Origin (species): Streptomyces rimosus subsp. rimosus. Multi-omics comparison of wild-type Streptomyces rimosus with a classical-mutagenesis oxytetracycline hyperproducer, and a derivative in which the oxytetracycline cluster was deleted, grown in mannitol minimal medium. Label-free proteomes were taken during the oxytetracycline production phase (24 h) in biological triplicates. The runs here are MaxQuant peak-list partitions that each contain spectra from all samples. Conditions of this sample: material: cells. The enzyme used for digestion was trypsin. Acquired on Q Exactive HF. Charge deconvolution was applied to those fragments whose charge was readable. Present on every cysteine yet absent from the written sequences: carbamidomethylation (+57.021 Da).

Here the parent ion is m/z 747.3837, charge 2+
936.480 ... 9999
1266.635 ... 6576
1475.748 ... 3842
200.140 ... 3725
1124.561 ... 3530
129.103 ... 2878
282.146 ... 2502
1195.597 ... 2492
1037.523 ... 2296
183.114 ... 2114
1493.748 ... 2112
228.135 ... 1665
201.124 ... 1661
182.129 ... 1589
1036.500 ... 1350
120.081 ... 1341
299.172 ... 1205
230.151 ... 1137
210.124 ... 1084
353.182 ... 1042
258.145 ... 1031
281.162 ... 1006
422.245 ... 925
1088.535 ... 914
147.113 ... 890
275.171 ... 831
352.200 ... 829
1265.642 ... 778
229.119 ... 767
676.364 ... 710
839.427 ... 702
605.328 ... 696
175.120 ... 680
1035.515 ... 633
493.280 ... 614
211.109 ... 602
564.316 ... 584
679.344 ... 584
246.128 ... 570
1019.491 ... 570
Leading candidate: QVAASTPYASELTR (confidence 99%)
Mods: none; Monoisotopic mass: 1492.7522 Da; Error: +0.5 ppm; Bonds covered: 9 of 13; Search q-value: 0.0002; From protein: ATP synthase gamma chain (atpG, A0ABY3YY62)
Fragment annotation: {"175.120": "y1", "200.140": "a2", "210.124": "b2-H2O", "211.109": "b2-NH3", "228.135": "b2", "281.162": "b3-H2O", "282.146": "b3-NH3", "299.172": "b3", "352.200": "b4-H2O", "353.182": "b4-NH3", "605.328": "y5", "676.364": "y6", "839.427": "y7", "936.480": "y8", "1037.523": "y9", "1124.561": "y10", "1195.597": "y11", "1266.635": "y12"}